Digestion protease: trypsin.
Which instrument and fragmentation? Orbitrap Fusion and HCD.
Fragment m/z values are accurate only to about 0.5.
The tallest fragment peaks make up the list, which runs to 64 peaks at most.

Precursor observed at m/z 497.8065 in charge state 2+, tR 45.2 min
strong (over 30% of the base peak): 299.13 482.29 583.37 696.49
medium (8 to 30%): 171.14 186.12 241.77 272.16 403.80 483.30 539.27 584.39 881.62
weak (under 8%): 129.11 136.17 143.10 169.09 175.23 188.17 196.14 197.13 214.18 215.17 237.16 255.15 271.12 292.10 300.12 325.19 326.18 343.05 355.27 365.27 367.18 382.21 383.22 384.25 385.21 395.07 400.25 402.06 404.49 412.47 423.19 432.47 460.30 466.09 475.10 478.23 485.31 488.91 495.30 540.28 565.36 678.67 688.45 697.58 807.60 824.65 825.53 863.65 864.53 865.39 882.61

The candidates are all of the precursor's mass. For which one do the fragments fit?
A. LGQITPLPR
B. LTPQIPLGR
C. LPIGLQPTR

LGQITPLPR, labeled A.

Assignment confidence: near certain, 99%
Matched peaks:
143.10	a2
171.14	b2
175.23	y1
241.77	y4²⁺
255.15	y2-NH3
271.12	a3
272.16	y2
299.13	b3
384.25	a4
403.80	y7-H2O²⁺
482.29	y4
483.30	y4 13C
485.31	a5
495.30	b5-H2O
565.36	y5-H2O
583.37	y5
584.39	y5 13C
696.49	y6
697.58	y6 13C
824.65	y7
825.53	y7 13C
864.53	y8-NH3
865.39	y8-NH3 13C
881.62	y8
882.61	y8 13C